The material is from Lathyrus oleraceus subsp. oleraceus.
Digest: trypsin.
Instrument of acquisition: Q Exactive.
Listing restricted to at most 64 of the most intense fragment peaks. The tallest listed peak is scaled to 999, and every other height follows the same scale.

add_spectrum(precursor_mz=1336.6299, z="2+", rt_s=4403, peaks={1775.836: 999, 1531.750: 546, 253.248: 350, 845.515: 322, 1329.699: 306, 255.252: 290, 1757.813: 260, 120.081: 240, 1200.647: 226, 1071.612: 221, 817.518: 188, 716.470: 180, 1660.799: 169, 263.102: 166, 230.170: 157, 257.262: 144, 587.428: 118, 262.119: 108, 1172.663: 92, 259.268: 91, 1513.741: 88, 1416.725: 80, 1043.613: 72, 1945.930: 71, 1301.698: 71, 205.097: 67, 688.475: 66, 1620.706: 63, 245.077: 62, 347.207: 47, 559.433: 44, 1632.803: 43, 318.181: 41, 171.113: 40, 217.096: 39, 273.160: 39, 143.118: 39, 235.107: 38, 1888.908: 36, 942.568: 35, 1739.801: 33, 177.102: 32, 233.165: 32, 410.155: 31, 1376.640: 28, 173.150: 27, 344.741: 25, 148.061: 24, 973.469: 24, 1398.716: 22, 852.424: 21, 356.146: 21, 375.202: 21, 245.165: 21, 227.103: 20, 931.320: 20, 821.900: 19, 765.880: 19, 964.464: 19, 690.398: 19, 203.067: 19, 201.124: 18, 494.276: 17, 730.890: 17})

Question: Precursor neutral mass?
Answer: 2671.245 Da; that is (m/z − 1.00728) times 2.

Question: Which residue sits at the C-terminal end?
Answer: Glutamate [E].

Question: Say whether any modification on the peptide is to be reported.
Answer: Yes, specifically a TMT 6/10/11-plex tag on the N-terminus and a TMT 6/10/11-plex tag on K1.

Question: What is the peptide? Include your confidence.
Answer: (tmt)-K(tmt)EEPEEESDEDIGFGLFDE
Est. probability: 99%

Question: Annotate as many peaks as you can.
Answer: 148.061 is y1; 410.155 is y3; 587.428 is b1; 716.470 is b2; 845.515 is b3; 942.568 is b4; 1071.612 is b5; 1200.647 is b6; 1329.699 is b7; 1416.725 is b8; 1531.750 is b9; 1660.799 is b10; 1775.836 is b11; 1888.908 is b12; 1945.930 is b13; 973.469 is b13^2; 245.077 is y2-18; 1398.716 is b8-18; 1513.741 is b9-18; 821.900 is b10-18^2; 1757.813 is b11-18; 964.464 is b13-18^2; 559.433 is a1; 688.475 is a2; 817.518 is a3; 1043.613 is a5; 1172.663 is a6; 1301.698 is a7; 1632.803 is a10; 143.118 is int(IG-28); 171.113 is int(IG); 177.102 is int(GF-28); 203.067 is int(SD); 205.097 is int(GF); 227.103 is int(EP); 235.107 is int(FD-28); 262.119 is int(GFG); 263.102 is int(FD); 318.181 is int(IGF); 356.146 is int(EEP); 375.202 is int(IGFG); 120.081 is F immonium; 230.170 is cleaved tag

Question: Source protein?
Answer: 60S acidic ribosomal protein P0 (KIW84_050911, A0A9D4WML5, Pisum sativum), residues 303 to 321; it is shared, with other genes numbering 1.